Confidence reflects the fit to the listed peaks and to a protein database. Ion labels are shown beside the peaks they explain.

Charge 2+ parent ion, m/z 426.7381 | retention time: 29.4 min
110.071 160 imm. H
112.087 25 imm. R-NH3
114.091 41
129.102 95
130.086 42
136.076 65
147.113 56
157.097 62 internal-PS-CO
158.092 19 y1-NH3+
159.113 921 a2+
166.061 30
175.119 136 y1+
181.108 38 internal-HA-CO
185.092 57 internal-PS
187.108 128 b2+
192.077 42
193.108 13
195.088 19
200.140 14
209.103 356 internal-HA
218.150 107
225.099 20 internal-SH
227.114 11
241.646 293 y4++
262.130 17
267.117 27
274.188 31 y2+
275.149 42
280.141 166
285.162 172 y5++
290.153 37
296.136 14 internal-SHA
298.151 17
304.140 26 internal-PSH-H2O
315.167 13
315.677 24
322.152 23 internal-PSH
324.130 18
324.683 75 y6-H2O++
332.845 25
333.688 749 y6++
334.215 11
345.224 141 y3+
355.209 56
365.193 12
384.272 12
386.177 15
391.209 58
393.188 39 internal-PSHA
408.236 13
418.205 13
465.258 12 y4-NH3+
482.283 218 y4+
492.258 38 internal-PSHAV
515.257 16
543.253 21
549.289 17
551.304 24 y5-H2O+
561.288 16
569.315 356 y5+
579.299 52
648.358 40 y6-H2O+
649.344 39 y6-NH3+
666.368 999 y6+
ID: SVPSHAVR
Chance of being right: 99%
Chemical formula: C36H61N13O11; Calculated monoisotopic mass: 851.4613 Da; Precursor mass error: +0.3 ppm; Explained intensity: 81%; Backbone bonds with an ion: 6 of 7; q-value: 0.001; Protein match: Glycerol-3-phosphate dehydrogenase [NAD(P)+] (gpsA, A0A857DIT5); Order not fixed by the main ion series: S1-V2

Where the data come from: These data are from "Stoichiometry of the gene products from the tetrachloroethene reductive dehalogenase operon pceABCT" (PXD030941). Sample species: Dehalobacter restrictus. Peptides were produced with trypsin as the protease. Instrument: Orbitrap Exploris 480, HCD.